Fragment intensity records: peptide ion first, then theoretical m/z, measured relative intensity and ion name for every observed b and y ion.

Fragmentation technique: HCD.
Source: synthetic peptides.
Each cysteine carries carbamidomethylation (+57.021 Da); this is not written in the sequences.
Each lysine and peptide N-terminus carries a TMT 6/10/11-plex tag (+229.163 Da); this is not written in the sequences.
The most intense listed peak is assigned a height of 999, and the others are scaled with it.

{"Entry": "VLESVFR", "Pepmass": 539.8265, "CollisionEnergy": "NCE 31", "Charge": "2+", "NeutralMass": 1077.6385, "mz_values": [757.4657,175.1190,750.4145,508.2878,658.3973,571.3653,904.5341,329.2386,442.3227,637.3304,322.1874,421.2558], "intensity_values": [999,939,709,649,639,629,549,460,180,170,60,20], "label": ["b5","y1","y6","y4","b4","b3","b6","b1","b2","y5","y2","y3"]}

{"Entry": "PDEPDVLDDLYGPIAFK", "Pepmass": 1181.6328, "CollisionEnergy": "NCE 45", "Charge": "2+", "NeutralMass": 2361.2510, "mz_values": [442.2499,783.3722,571.2925,376.2757,1225.5786,523.3442,594.3813,882.4406,861.5396,1110.5516,804.5181,995.5247,668.3453,1338.6626,327.2230,707.4653,1024.6029], "intensity_values": [999,679,330,270,230,210,210,180,70,70,60,40,30,30,10,10,10], "label": ["b2","b5","b3","y1","b9","y2","y3","b6","y6","b8","y5","b7","b4","b10","b1","y4","y7"]}

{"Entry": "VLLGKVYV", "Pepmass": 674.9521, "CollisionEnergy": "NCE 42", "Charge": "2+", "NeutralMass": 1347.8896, "mz_values": [329.2386,442.3227,485.3467,555.4067,794.4974,534.8809,907.5814,1020.6655,612.4282,616.4125,737.4759,281.1496], "intensity_values": [999,789,460,380,310,230,230,230,170,120,80,30], "label": ["b1","b2","b5(2+)","b3","y5","b6(2+)","y6","y7","b4","b7(2+)","y4","y2"]}

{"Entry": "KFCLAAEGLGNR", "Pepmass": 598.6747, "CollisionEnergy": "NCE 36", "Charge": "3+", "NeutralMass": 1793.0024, "mz_values": [668.3784,539.8278,447.7672,516.2889,639.8677,575.3464,787.4057,504.3093,175.1190,716.3686,1207.5889,810.4526,645.3315,900.4897,753.4312,294.2177,1060.5204,724.9204,367.7519,346.1833,587.4281,894.5272,1078.6483,289.1619,459.2674,1335.7495,1007.6112,1149.6854], "intensity_values": [999,829,819,679,679,619,609,549,529,500,320,280,260,260,230,220,200,180,140,70,70,70,70,50,50,50,40,40], "label": ["b8(2+)","b5(2+)","b3(2+)","y5","b7(2+)","b6(2+)","y8","b4(2+)","y1","y7","y11","b11(2+)","y6","y9","b10(2+)","b1(2+)","y10","b9(2+)","b2(2+)","y3","b1","b3","b5","y2","y4","b8","b4","b6"]}

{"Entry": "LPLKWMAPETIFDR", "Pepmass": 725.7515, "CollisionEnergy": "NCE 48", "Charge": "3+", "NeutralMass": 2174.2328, "mz_values": [175.1190,343.2543,455.8281,548.8678,614.3881,651.3461,877.4414,437.2143,440.3070,290.1459,649.9066,948.4785,553.3911,1079.5190,1265.5983,550.2984,762.9543,780.3887,326.1767,910.6490,917.0002], "intensity_values": [999,669,240,140,120,120,120,80,80,70,70,70,60,60,50,40,30,30,20,20,20], "label": ["y1","b1","b4(2+)","b5(2+)","b6(2+)","y5","y7","y3","b2","y2","b7(2+)","y8","b3","y9","y10","y4","b9(2+)","y6","y5(2+)","b4","y13(2+)"]}

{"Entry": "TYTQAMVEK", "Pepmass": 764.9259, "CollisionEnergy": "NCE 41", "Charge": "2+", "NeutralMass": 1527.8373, "mz_values": [331.2179,794.4246,376.2757,723.3875,505.3183,494.2812,925.4651,595.3289,604.3867,735.4272,806.4644,1024.5334,1035.5706,934.5229,1153.5760,1198.6339], "intensity_values": [999,979,869,829,629,579,549,460,410,380,290,160,130,120,120,80], "label": ["b1","b5","y1","b4","y2","b2","b6","b3","y3","y4","y5","b7","y7","y6","b8","y8"]}

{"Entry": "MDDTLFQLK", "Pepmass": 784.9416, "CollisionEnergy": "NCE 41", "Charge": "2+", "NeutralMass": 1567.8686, "mz_values": [591.2646,692.3123,376.2757,805.3963,476.2376,489.3598,952.4647,764.4868,617.4184,1080.5233,361.2107,978.6185,877.5709,1093.6455,1193.6074,1208.6724], "intensity_values": [999,559,519,470,450,330,280,230,210,210,190,90,70,50,40,30], "label": ["b3","b4","y1","b5","b2","y2","b6","y4","y3","b7","b1","y6","y5","y7","b8","y8"]}

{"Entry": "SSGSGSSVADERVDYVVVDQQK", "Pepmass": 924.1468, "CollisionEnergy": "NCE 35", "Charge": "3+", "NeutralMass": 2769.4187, "mz_values": [1064.5057,376.2757,853.9673,632.3929,782.3760,1070.0238,747.4199,1207.6884,317.2022,878.4417,949.4788,779.3733,846.4882,945.5566,504.3343,675.3284,913.4419,692.3412,789.4460,863.9077,962.9761,1193.5483,404.2343,461.2557,548.2878,605.3092,1012.5103,1044.6251,1184.1031,1322.7153,1563.7448], "intensity_values": [999,951,809,714,714,428,380,333,285,285,285,238,238,238,190,190,190,143,143,143,143,143,95,95,95,95,95,95,95,95,95], "label": ["b10","y1","y12(2+)","y3","b14(2+)","b19(2+)","y4","y8","b1","b8","b9","b7","y5","y6","y2","b12(2+)","b16(2+)","b6","y11(2+)","b15(2+)","b17(2+)","b11","b2","b3","b4","b5","b18(2+)","y7","y20(2+)","y9","b14"]}

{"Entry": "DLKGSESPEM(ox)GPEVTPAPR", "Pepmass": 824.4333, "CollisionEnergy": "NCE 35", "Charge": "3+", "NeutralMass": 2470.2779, "mz_values": [544.8212,588.3373,440.2616,701.3849,345.1971,923.4945,640.3777,541.3093,866.4730,272.1717,480.2999,408.2732,175.1190,458.2812,436.7839,636.8636,1088.6353,1175.6672,774.9026,433.7402,769.4203,916.4611,343.2088,815.5391,648.8163,1401.7626,872.5605,959.5926,1070.5299,1296.6252,965.9952,1016.5191,1064.0513,1149.0905,1383.6573], "intensity_values": [999,929,709,699,589,460,380,360,290,280,260,180,170,160,130,110,110,100,90,80,80,70,60,50,40,40,30,30,30,30,20,20,20,20,20], "label": ["b6(2+)","b7(2+)","y4","b9(2+)","b1","y9","y6","y5","y8","y2","b5(2+)","b3(2+)","y1","b2","b4(2+)","b8(2+)","b6","b7","b10(2+)","y8(2+)","y7","b13(2+)","y3","b3","y12(2+)","b9","b4","b5","y10","y12","b14(2+)","b15(2+)","y18(2+)","b18(2+)","y13"]}

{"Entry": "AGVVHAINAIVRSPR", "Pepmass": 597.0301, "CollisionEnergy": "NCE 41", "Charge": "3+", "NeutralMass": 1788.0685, "mz_values": [556.3656,347.2159,457.2972,382.7345,175.1190,358.2288,272.1717,531.8165,359.2037,496.2979,693.4245,301.2073,617.3624,439.2765,744.9415,912.5374,666.8966,764.4617,1096.6586,513.3143,548.8329,614.3733,798.4944,1025.6215,456.7723,515.3049,716.4308,727.4573,258.1561,307.6903,364.2323,399.7509,715.9433], "intensity_values": [999,769,440,290,260,120,110,110,100,100,90,70,70,50,50,50,40,40,40,30,30,30,30,30,20,20,20,20,10,10,10,10,10], "label": ["b4","b5(2+)","b3","b6(2+)","y1","b2","y2","b9(2+)","y3","b8(2+)","b5","b1","y11(2+)","b7(2+)","y14(2+)","y8","y12(2+)","b6","y10","y9(2+)","y10(2+)","y5","y7","y9","y8(2+)","y4","y13(2+)","y6","y4(2+)","y5(2+)","y6(2+)","y7(2+)","b12(2+)"]}

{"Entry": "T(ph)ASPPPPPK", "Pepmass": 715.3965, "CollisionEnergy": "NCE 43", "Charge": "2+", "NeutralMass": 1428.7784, "mz_values": [570.3813,667.4340,473.3285,376.2757,764.4868,334.2206,411.1842,382.7470,861.5396,569.2534,431.2734,510.3080,482.2213], "intensity_values": [999,959,579,569,360,160,160,120,120,90,70,60,50], "label": ["y3","y4","y2","y1","y5","y4(2+)","b1","y5(2+)","y6","b3","y6(2+)","y8(2+)","b2"]}

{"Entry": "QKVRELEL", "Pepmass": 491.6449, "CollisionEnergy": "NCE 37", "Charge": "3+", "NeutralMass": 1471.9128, "mz_values": [358.2470,132.1019,407.7812,671.4164,558.3529,758.4407,261.1445], "intensity_values": [999,839,839,439,360,160,120], "label": ["b2(2+)","y1","b3(2+)","b7(2+)","y7(2+)","y6","y2"]}

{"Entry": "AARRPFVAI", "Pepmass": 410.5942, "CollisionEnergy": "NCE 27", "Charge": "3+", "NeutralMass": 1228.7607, "mz_values": [132.1019,203.1390,549.8403,342.7270,514.3218,464.7876,465.2876,264.6764,546.3286,702.4297,302.2074,391.2534,429.7690], "intensity_values": [999,617,595,510,361,191,106,85,64,43,21,21,21], "label": ["y1","y2","b8(2+)","b4(2+)","b7(2+)","b6(2+)","y8(2+)","b3(2+)","y5","y6","y3","b5(2+)","y7(2+)"]}

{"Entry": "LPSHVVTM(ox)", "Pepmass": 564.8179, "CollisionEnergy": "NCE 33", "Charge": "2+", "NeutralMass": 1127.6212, "mz_values": [332.7026,267.1009,382.2368,664.3979,166.0532,763.4664,431.7710,343.2543,527.3391,366.1693,862.5348,482.2949,465.2378], "intensity_values": [999,709,589,400,330,200,190,170,160,150,110,40,30], "label": ["b4(2+)","y2","b5(2+)","b4","y1","b5","b6(2+)","b1","b3","y3","b6","b7(2+)","y4"]}